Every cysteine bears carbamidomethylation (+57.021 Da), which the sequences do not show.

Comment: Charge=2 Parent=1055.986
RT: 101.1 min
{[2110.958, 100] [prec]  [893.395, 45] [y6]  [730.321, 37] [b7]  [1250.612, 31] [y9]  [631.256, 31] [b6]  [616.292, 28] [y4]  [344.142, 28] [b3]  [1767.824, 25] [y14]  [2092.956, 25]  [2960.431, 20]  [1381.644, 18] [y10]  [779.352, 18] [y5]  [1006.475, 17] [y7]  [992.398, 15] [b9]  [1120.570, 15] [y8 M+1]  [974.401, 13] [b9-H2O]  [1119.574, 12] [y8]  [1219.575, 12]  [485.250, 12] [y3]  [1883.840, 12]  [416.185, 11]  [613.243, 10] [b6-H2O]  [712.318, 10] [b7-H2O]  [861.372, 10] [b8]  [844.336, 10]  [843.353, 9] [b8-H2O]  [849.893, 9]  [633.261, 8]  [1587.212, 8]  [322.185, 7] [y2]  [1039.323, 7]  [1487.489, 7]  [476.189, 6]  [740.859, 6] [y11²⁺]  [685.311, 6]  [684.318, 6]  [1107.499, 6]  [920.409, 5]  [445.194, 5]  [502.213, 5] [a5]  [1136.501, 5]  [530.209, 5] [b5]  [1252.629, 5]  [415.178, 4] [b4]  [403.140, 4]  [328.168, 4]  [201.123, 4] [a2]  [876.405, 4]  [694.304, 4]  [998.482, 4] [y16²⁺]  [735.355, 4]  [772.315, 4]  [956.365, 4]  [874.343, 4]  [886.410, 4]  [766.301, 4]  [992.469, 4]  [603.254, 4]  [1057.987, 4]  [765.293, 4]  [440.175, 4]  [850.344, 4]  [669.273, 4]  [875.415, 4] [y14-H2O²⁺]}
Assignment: DLDADTVMMLINYMYFR
Confidence: very high, 99%
Alternatives: none found
Mods: none
Theoretical neutral mass: 2109.9574 Da
Share of listed intensity explained: 69%
Bonds covered: 14 of 16
Order not fixed by the main ion series: L2-D3, F16-R17

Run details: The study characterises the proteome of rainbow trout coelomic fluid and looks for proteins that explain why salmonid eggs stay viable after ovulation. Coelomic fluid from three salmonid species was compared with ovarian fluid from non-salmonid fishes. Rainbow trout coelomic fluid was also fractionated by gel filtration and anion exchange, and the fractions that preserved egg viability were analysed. Proteins were subjected to digestion with trypsin. The mass spectrometer used for acquisition was timsTOF Pro.